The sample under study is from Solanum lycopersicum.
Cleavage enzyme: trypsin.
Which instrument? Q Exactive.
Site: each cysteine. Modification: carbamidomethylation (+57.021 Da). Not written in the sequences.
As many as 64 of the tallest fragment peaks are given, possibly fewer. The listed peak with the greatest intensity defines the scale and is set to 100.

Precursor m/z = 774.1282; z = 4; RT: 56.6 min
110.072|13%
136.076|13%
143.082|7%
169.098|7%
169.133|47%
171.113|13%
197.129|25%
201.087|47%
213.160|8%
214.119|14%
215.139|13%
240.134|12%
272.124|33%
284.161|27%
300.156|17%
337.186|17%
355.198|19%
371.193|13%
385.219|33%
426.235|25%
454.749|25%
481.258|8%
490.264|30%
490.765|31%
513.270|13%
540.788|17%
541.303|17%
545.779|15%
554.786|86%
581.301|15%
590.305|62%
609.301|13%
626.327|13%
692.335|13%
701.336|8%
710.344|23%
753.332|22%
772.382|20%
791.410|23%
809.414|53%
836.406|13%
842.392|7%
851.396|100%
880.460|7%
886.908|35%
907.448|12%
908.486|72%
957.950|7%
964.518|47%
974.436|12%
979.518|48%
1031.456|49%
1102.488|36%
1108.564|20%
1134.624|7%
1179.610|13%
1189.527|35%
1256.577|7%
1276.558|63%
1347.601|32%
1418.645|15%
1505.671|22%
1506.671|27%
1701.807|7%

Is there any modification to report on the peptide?
No modifications to list.

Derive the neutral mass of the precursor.
It is 3092.484 Da, since (m/z − 1.00728) × 4 gives that value.

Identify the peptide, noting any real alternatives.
{"TIQHETVVAEAAAAPVSAASSAGSDACGVHTK": "99%"}

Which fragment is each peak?
  851.396 y18++
  554.786 b10++
  908.486 b8
  1276.558 y13
  590.305 b11++
  809.414 b7
  1031.456 y10
  979.518 b9
  201.087 internal-AE
  1102.488 y11
  1189.527 y12
  886.908 y19++
  272.124 internal-AEA
  385.219 y3
  1347.601 y14
  490.765 b9++ isotope
  490.264 b9++
  1506.671 y16 isotope
  284.161 internal-PVS
  454.749 b8++
  197.129 b2-H2O
  426.235 internal-PVSAA
  710.344 b6
  791.410 b7-H2O
  753.332 y16++
  1505.671 y16
  772.382 y7
  1108.564 b10
  355.198 internal-APVS
  300.156 internal-VAE
  541.303 y5
  1418.645 y15
  545.779 b10-H2O++
  581.301 b11-H2O++
  214.119 internal-AAA
  692.335 b6-H2O
  215.139 b2
  371.193 internal-VAEA
  513.270 internal-PVSAAS
  1179.610 b11
  110.072 imm. H
  171.113 internal-VA
  609.301 b5
  974.436 y9
  240.134 internal-AAP
  701.336 y6
  481.258 b9-H2O++
  1701.807 y18
  957.950 y21++
  169.098 internal-AP
  143.082 internal-AA
  842.392 y18-H2O++